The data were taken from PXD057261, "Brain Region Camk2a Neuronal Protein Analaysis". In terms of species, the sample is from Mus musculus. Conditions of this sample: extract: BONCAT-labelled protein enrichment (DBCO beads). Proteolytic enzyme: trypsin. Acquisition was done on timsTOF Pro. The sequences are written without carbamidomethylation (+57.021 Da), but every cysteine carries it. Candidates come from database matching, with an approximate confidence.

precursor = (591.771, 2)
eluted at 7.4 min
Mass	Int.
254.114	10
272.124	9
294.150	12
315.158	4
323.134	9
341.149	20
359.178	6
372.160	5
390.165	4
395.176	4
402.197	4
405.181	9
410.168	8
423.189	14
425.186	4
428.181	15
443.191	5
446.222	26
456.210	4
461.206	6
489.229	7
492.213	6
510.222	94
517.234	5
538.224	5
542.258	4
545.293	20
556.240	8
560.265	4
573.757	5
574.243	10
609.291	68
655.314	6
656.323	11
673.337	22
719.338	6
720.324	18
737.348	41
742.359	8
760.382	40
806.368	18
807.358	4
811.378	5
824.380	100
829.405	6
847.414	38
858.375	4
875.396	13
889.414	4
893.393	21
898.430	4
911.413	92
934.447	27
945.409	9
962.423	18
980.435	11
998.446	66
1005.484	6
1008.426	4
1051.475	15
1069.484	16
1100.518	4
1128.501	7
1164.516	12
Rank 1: [+42.0106]-AASSSQVSEM[+15.9949]K, probability 99%
PTMs: acetylation on the N-terminus and oxidation on M10
Formula: C46H79N13O21S
Monoisotopic mass: 1181.5234 Da
Matched intensity: 77%
Bond coverage: 9 of 10
Organism: Mus musculus
Measured neutral mass: 1181.527 Da
Order taken from the database: M10-K11
Fragment annotation:
- y2 +M[+15.9949]K, 294.15
- y3 +E, 423.19
- y4 +S, 510.22
- y5 +V, 609.29
- y6 +Q, 737.35
- y7 +S, 824.38
- y8 +S, 911.41
- y8 2+, 456.21
- y9 +S, 998.45
- y10 +A, 1069.48
- b3 +[+42.0106]-AAS, 272.12
- b6 +SSQ, 574.24
- y3-H2O, 405.18
- y4-CH4SO, 446.22
- y4-H2O, 492.21
- y5-CH4SO, 545.29
- y6-H2O, 719.34
- y6-NH3, 720.32
- y7-CH4SO, 760.38
- y7-H2O, 806.37
- y7-NH3, 807.36
- y8-CH4SO, 847.41
- y9-CH4SO, 934.45
- y9-H2O, 980.44
- y10-CH4SO, 1005.48
- y10-H2O, 1051.48
- b3-H2O, 254.11
- b4-H2O, 341.15
- b5-H2O, 428.18
- b6-H2O, 556.24
- internal SSQV, 402.20